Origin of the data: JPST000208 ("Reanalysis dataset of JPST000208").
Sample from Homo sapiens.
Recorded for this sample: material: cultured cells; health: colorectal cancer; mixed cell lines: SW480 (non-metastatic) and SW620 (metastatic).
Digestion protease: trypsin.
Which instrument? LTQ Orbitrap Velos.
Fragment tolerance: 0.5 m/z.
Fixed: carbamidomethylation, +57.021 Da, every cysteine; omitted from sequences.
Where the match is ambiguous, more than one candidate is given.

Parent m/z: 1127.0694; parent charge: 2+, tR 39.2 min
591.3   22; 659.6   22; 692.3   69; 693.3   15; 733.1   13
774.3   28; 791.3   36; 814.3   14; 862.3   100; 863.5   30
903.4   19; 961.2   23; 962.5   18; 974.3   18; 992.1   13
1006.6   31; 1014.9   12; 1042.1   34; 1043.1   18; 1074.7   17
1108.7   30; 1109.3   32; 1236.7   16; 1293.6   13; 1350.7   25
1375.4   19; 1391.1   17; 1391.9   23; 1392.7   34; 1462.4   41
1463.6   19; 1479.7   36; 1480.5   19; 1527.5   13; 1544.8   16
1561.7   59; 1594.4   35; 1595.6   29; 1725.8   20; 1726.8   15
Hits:
1) AVATGKMDENQFVAVTSTNAAK (99%)
PTMs: none
Chemical formula: C95H157N27O34S
Theoretical neutral mass: 2252.1107 Da
Bond coverage: 13 of 21
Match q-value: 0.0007
Order not fixed by the main ion series: A1-V2, T4-K6, S17-K22
Fragment annotation:
591.3   22 [y6]; 659.6   22 [?]; 692.3   69 [y7]; 693.3   15 [y7 iso1]; 733.1   13 [?]
774.3   28 [b8]; 791.3   36 [y8]; 814.3   14 [?]; 862.3   100 [y9]; 863.5   30 [?]
903.4   19 [b9]; 961.2   23 [y10]; 962.5   18 [?]; 974.3   18 [?]; 992.1   13 [?]
1006.6   31 [y19++]; 1014.9   12 [?]; 1042.1   34 [y20++]; 1043.1   18 [?]; 1074.7   17 [?]
1108.7   30 [y11]; 1109.3   32 [?]; 1236.7   16 [y12]; 1293.6   13 [?]; 1350.7   25 [y13]
1375.4   19 [?]; 1391.1   17 [?]; 1391.9   23 [?]; 1392.7   34 [?]; 1462.4   41 [b14]
1463.6   19 [?]; 1479.7   36 [y14]; 1480.5   19 [y14 iso1]; 1527.5   13 [?]; 1544.8   16 [b15-NH3]
1561.7   59 [b15]; 1594.4   35 [y15]; 1595.6   29 [?]; 1725.8   20 [y16]; 1726.8   15 [y16 iso1]